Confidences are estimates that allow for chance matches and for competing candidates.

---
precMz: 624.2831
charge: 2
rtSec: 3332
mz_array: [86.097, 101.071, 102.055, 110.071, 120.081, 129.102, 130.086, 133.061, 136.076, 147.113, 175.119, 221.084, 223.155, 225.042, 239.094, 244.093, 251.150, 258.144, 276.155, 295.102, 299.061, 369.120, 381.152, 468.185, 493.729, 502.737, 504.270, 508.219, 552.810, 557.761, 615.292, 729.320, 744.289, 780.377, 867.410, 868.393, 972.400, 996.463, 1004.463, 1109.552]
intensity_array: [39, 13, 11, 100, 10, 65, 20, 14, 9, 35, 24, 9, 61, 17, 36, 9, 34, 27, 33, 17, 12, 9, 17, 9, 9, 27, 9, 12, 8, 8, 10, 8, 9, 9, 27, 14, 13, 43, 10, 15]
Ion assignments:
86.097 L/I immonium
101.071 Q immonium
102.055 E immonium
110.071 H immonium
120.081 F immonium
129.102 y1-18
130.086 y1-17
147.113 y1
244.093 b2
258.144 y2-18
276.155 y2
381.152 b3
468.185 b4
493.729 y8-18(2+)
502.737 y8(2+)
504.270 y4
557.761 y9-18(2+)
615.292 y5-18
744.289 b6
780.377 y6
867.410 y7
972.400 b8
1004.463 y8
Ranking: {"DQHSFELDEK": "almost certain, 99%"}
Mods: none; Monoisotopic mass: 1246.5466 Da; Error: +4.0 ppm; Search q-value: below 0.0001; Observed mass: 1246.552 Da

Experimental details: Organisms in this study: Homo sapiens and Mus musculus. The sample was digested using trypsin. The mass spectrometer used for acquisition was Q Exactive.